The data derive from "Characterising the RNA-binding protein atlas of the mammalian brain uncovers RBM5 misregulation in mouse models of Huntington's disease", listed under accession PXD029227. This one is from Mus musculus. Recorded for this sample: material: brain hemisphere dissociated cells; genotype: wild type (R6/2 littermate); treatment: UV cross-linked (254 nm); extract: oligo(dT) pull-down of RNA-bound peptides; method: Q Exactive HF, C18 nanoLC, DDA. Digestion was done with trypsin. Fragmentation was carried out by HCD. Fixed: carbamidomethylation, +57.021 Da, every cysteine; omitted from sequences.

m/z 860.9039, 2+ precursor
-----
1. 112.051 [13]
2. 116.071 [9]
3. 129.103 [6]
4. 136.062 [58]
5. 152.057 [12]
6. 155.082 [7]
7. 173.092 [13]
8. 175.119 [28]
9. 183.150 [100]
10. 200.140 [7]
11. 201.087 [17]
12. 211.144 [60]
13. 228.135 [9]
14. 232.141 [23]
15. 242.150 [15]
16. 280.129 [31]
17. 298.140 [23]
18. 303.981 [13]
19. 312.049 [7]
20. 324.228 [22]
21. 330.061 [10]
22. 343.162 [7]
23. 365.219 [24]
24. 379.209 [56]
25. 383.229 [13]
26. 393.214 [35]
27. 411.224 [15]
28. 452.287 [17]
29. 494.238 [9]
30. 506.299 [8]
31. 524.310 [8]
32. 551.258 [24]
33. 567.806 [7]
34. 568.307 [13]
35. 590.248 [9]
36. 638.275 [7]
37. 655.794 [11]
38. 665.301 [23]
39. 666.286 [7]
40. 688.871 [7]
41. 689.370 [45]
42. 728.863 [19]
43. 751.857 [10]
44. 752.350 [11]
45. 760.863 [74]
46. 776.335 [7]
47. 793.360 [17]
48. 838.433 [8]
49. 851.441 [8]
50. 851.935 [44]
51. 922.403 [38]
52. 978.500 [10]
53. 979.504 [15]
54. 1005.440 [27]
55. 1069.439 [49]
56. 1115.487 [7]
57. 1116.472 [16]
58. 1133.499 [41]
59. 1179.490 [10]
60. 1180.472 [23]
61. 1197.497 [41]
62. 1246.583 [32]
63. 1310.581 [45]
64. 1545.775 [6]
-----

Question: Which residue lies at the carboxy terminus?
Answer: R, that is, arginine.

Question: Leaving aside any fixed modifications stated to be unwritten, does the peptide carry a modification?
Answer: Yes; oxidation on M7.

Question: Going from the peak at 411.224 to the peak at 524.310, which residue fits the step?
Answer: Gap 113.086: leucine or isoleucine (L/I), residue mass 113.084.

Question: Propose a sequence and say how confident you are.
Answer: EAPILQM[Oxidation]EQNGDFGR [confident, 99%]

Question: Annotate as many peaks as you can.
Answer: 173.09: a2, 175.12: y1, 183.15: int. PI-CO, 201.09: b2, 211.14: int. PI, 232.14: y2, 242.15: int. LQ, 280.13: b3-H2O, 298.14: b3, 324.23: int. PIL, 379.21: y3, 383.23: a4, 393.21: b4-H2O, 411.22: b4, 452.29: int. PILQ, 494.24: y4, 506.30: b5-H2O, 524.31: b5, 551.26: y5, 590.25: y10-H2O(2+), 655.79: y11(2+), 665.30: y6, 728.86: y13-CH4SO(2+), 751.86: y13-H2O(2+), 752.35: y13-NH3(2+), 760.86: y13(2+), 776.34: y7-NH3, 793.36: y7, 922.40: y8, 1005.44: y9-CH4SO, 1069.44: y9, 1133.50: y10-CH4SO, 1179.49: y10-H2O, 1180.47: y10-NH3, 1197.50: y10, 1246.58: y11-CH4SO, 1310.58: y11

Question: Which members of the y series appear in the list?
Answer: y1, y2, y3, y4, y5, y6, y7, y8, y9, y10, y11 and y13.

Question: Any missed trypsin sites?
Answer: Count: 0.